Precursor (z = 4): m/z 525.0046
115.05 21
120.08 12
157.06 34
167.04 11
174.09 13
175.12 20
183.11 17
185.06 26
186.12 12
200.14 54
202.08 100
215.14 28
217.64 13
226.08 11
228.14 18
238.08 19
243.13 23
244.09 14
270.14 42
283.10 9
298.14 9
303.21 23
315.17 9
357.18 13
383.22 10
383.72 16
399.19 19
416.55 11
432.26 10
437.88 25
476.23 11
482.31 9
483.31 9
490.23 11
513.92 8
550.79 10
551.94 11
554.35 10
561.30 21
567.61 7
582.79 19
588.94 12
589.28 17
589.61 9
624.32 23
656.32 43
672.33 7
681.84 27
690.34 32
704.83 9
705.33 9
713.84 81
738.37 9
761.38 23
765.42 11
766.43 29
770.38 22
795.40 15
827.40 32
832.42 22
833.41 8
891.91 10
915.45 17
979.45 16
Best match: SNLENIDFK[Carbamidomethyl]M[Oxidation]AAEEEKR
Certainty: 0.90
Modified residues: carbamidomethylation on K9 and oxidation on M10 | Formula: C87H141N25O33S | Monoisotopic mass: 2095.9844 Da | Mass error: +2.3 ppm | Intensity explained: 71% | Bonds covered: 15 of 16 | Protein match: Adenylosuccinate lyase (ADSL, P30566) | Organism: Homo sapiens | Measured neutral mass: 2095.989 Da
Marked peaks:
115.05 21 none
120.08 12 F immonium
157.06 34 none
167.04 11 none
174.09 13 a2
175.12 20 y1
183.11 17 none
185.06 26 b2-NH3
186.12 12 none
200.14 54 internal NL-CO
202.08 100 b2
215.14 28 internal LE-CO
217.64 13 none
226.08 11 internal EN-H2O
228.14 18 internal NL
238.08 19 none
243.13 23 internal LE
244.09 14 internal EN
270.14 42 none
283.10 9 none
298.14 9 b3-NH3
303.21 23 y2
315.17 9 b3
357.18 13 internal NLE
383.22 10 none
383.72 16 none
399.19 19 none
416.55 11 none
432.26 10 y3
437.88 25 y10+++
476.23 11 y11+++
482.31 9 none
483.31 9 none
490.23 11 y8++
513.92 8 y12+++
550.79 10 y9-CH4SO++
551.94 11 y13+++
554.35 10 none
561.30 21 y4
567.61 7 none
582.79 19 y9++
588.94 12 none
589.28 17 none
589.61 9 none
624.32 23 y10-CH4SO++
656.32 43 y10++
672.33 7 y5-H2O
681.84 27 y11-CH4SO++
690.34 32 y5
704.83 9 y11-H2O++
705.33 9 y11-NH3++
713.84 81 y11++
738.37 9 none
761.38 23 y6
765.42 11 none
766.43 29 none
770.38 22 y12++
795.40 15 y13-CH4SO++
827.40 32 y13++
832.42 22 y7
833.41 8 none
891.91 10 y14++
915.45 17 y8-CH4SO
979.45 16 y8

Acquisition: Organism(s): Homo sapiens. Protein digestion was performed with trypsin. Spectra were recorded on Q Exactive using HCD fragmentation.